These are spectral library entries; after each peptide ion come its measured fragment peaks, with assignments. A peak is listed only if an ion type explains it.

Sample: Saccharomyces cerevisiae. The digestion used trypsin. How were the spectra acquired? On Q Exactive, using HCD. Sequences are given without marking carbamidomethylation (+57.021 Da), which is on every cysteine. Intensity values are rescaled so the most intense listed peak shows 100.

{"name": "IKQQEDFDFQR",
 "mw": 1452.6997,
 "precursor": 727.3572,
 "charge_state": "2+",
 "peaks": {"101.07": [5, "imm(Q)"], "120.08": [5, "imm(F)"], "175.12": [24, "y1"], "225.16": [5, "b2-NH3"], "242.19": [52, "b2"], "257.13": [8, "int QQ"], "286.15": [3, "y2-NH3"], "303.18": [9, "y2"], "352.24": [9, "b3-H2O"], "370.25": [39, "b3"], "450.25": [48, "y3"], "481.27": [4, "b4-NH3"], "498.30": [3, "b4"], "548.25": [3, "y4-NH3"], "565.27": [24, "y4"], "597.76": [48, "y9-H2O++"], "606.77": [9, "y9++"], "627.35": [3, "b5"], "662.30": [14, "y10-NH3++"], "670.82": [79, "y10++"], "712.34": [43, "y5"], "718.36": [6, "parent-H2O++"], "718.85": [27, "parent-NH3++"], "742.37": [9, "b6"], "827.37": [43, "y6"], "938.40": [5, "y7-H2O"], "956.41": [51, "y7"], "1004.47": [10, "b8"], "1066.46": [11, "y8-H2O"], "1067.45": [17, "y8-NH3"], "1084.47": [69, "y8"], "1194.52": [21, "y9-H2O"], "1195.51": [49, "y9-NH3"], "1212.53": [100, "y9"]}}
Match confidence: 0.99